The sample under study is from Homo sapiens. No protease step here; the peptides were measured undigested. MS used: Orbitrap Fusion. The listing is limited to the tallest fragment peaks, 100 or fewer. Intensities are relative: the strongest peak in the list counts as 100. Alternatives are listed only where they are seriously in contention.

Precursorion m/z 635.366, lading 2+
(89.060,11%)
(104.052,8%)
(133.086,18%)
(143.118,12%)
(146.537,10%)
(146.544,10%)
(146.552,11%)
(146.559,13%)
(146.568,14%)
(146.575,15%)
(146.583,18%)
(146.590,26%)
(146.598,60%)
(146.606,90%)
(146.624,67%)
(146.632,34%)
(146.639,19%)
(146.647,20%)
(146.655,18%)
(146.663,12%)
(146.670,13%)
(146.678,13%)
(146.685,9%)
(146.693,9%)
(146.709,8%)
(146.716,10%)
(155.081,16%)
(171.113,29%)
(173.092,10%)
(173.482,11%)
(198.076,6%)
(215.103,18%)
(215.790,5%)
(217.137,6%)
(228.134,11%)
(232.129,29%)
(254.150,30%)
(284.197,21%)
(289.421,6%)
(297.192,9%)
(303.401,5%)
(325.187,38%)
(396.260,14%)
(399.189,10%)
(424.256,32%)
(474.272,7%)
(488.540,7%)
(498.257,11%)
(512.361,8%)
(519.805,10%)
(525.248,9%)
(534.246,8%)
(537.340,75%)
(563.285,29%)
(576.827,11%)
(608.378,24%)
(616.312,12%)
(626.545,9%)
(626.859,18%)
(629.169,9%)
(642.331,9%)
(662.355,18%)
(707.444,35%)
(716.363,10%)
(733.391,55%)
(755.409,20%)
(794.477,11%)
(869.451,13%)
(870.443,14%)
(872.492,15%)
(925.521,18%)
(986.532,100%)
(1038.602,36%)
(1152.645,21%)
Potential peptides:
#1 VALPGVAVSMLNV (99%)
Mods: none
Elemental formula: C57H100N14O16S
Share of listed intensity explained: 45%
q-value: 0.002
Protein match: Cytochrome c oxidase subunit 6A1, mitochondrial (COX6A1, P12074)
Residues: 45-57
Taxon: Homo sapiens
Measured neutral mass: 1268.717 Da
Fragment ions: imm M 104.052, a2 143.118, b2 171.113, y2-NH3 215.103, int. GVA 228.134, y2 232.129, int. PGV 254.150, b3 284.197, int. PGVA 325.187, int. PGVAV 424.256, b6 537.340, y5 563.285, b7 608.378, y6 662.355, b8 707.444, y7-NH3 716.363, y7 733.391, b9 794.477, b10 925.521, y10 986.532, b11 1038.602, b12 1152.645